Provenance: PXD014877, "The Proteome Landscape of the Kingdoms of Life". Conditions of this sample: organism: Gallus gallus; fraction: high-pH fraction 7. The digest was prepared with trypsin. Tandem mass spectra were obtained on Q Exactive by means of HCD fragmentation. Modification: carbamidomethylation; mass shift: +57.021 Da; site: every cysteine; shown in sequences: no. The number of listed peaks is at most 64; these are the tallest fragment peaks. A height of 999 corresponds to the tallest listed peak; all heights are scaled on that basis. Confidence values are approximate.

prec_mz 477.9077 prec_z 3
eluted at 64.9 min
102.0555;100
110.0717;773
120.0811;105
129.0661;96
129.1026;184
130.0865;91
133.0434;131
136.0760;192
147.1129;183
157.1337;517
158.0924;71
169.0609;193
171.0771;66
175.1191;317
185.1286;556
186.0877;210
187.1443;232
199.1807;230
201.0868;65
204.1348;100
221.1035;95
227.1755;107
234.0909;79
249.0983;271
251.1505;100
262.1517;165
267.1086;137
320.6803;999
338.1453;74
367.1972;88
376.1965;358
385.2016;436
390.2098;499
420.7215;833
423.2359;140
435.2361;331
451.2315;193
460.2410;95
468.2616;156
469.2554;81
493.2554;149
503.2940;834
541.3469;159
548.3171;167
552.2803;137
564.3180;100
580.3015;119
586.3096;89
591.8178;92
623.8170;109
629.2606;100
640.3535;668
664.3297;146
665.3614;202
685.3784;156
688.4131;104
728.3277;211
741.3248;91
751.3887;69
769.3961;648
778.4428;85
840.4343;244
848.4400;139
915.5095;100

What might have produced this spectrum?
- GQSPM(ox)HILGQYGK - 99%

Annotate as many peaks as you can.
110.0717,imm H
129.1026,y1-H2O
130.0865,y1-NH3
136.0760,imm Y
147.1129,y1
158.0924,a2
169.0609,b2-NH3
186.0877,b2
204.1348,y2
367.1972,y3
552.2803,y5
580.3015,y10++
591.8178,y11-CH4SO++
623.8170,y11++
665.3614,y6
778.4428,y7
915.5095,y8

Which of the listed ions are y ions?
y1, y2, y3, y5, y6, y7, y8, y10 and y11.

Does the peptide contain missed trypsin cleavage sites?
Zero.